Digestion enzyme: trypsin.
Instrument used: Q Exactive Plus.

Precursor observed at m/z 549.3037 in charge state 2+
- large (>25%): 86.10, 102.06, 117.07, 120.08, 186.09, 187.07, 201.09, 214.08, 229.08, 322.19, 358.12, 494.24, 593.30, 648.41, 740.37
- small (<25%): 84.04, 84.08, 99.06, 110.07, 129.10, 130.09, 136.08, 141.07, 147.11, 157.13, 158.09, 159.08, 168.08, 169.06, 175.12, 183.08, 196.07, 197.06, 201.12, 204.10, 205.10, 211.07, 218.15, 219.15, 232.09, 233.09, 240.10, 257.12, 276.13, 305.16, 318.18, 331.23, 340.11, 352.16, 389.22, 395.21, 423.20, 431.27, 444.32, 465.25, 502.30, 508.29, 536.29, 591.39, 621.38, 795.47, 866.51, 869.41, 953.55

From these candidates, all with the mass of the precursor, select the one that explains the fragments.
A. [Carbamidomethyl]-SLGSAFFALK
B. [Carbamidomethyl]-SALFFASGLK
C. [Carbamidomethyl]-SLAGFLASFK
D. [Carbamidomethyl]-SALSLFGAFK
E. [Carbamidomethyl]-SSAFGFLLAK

Candidate E. The b and y ions that match come to 3 for A, 2 for B, 2 for C, 2 for D and 10 for E.

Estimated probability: 0.85
What each peak is:
y1 +K: 147.11
y2 +A: 218.15
y3 +L: 331.23
y4 +L: 444.32
y5 +F: 591.39
y6 +G: 648.41
y7 +F: 795.47
y8 +A: 866.51
y9 +S: 953.55
b2 +[Carbamidomethyl]-SS: 232.09
y1-H2O: 129.10
y1-NH3: 130.09
y2-NH3: 201.12
b2-H2O: 214.08
a1: 117.07
a2: 204.10
internal AFG: 276.13
internal GFL: 318.18
internal FGF: 352.16
internal AFGF: 423.20
internal GFLL: 431.27
internal FGFL: 465.25
imm. K-NH3: 84.08
imm. L/I: 86.10
imm. F: 120.08